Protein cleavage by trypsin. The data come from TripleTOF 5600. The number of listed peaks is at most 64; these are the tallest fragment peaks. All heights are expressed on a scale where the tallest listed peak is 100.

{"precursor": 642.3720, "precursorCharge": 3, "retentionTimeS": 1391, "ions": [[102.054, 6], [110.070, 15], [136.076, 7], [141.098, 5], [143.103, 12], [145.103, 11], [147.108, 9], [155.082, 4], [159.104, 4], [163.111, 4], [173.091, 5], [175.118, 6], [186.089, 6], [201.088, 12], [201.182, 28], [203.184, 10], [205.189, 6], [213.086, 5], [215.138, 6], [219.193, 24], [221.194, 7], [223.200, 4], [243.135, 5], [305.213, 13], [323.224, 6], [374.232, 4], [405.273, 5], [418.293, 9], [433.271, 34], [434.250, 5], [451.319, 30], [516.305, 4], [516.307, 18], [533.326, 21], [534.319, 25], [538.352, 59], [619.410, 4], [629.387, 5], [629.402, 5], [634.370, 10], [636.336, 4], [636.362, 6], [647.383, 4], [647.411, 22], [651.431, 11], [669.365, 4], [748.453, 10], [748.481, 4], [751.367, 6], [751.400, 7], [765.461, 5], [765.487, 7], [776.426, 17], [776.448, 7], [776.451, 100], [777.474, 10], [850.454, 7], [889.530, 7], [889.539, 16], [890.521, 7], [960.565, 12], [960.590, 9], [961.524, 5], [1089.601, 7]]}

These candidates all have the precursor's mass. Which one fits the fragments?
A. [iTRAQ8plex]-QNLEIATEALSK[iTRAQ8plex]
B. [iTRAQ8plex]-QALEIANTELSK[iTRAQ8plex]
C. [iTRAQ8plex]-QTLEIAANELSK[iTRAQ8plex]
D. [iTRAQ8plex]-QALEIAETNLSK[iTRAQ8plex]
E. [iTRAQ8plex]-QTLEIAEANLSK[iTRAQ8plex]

E. Match counts for b and y ions: 4 for A, 4 for B, 9 for C, 5 for D and 11 for E.

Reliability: confident
Explained peaks: 102.054 E immonium, 305.213 whole tag, 374.232 y4-H2O^2, 405.273 a1, 433.271 b1, 451.319 y1, 516.307 b2-H2O, 534.319 b2, 538.352 y2, 619.410 a3, 629.387 b3-H2O, 636.362 precursor-H2O^3, 647.411 b3, 651.431 y3, 748.453 y4-NH3, 765.487 y4, 776.448 b4, 889.530 b5, 960.565 b6, 1089.601 b7